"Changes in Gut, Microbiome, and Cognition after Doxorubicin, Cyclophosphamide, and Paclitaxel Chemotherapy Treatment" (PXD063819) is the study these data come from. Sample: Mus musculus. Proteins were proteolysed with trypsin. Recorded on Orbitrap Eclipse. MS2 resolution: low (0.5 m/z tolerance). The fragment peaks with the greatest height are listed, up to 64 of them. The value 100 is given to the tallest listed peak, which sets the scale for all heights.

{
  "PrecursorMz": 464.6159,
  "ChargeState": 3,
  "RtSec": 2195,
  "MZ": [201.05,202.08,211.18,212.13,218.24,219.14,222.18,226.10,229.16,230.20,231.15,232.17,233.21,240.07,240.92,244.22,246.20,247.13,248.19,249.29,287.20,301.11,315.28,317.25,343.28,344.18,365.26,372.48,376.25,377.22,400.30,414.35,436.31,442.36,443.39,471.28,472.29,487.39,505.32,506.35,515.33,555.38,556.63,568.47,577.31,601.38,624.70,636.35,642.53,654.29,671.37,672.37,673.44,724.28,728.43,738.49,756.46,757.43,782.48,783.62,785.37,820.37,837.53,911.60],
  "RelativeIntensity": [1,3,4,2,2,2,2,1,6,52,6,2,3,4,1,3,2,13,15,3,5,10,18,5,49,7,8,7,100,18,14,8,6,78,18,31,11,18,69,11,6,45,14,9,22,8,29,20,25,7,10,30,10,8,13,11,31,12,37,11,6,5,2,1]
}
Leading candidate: (+229.16)-IVLSNMEK(+229.16) [99%]
Modifications: a TMT 6/10/11-plex tag on the N-terminus and a TMT 6/10/11-plex tag on K8; Molecular formula: C56[13C]8H112N12[15N]2O17S; Calculated mass: 1390.8260 Da; Precursor mass error: -0.1 ppm; Explained intensity: 54%; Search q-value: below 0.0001; Observed mass: 1390.826 Da
Assignments: 315.28 = a1; 343.28 = b1; 376.25 = y1; 377.22 = y1 isotope; 414.35 = a2; 442.36 = b2; 443.39 = b2 isotope; 487.39 = y2-H2O; 505.32 = y2; 506.35 = y2 isotope; 555.38 = b3; 636.35 = y3; 642.53 = b4; 738.49 = b5-H2O; 756.46 = b5; 757.43 = b5 isotope; 820.37 = y5-NH3; 837.53 = y5